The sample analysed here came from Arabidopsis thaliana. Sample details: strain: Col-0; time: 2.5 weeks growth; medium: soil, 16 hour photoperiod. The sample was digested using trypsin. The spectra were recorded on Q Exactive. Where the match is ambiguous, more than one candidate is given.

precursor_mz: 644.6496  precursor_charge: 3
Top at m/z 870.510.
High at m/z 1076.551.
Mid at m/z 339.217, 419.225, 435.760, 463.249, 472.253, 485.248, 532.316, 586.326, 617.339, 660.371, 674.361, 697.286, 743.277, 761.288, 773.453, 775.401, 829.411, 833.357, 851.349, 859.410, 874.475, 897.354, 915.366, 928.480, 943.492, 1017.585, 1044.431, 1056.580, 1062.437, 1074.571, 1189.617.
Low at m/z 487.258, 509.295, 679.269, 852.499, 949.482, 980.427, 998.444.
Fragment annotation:
m/z 419.225: y4
m/z 532.316: y5 +I
m/z 660.371: y6 +Q
m/z 773.453: y7 +L
m/z 870.510: y8 +P
m/z 435.760: y8²⁺
m/z 1017.585: y9 +F
m/z 509.295: y9²⁺
m/z 586.326: y11²⁺ +PG
m/z 761.288: b10
m/z 915.366: b12 +PG
m/z 1062.437: b13 +F
m/z 852.499: y8-H2O
m/z 1056.580: y10-H2O
m/z 743.277: b10-H2O
m/z 897.354: b12-H2O
m/z 998.444: b13-CH4SO
m/z 1044.431: b13-H2O
Best candidate: SSGGM[Oxidation]GGPGGPGFPLQIGQSK
Reliability: highly likely, 90%
Not ruled out: nothing close
PTMs: oxidation on M5; Chemical formula: C82H130N24O28S; Calculated mass: 1930.9207 Da; Explained intensity: 61%; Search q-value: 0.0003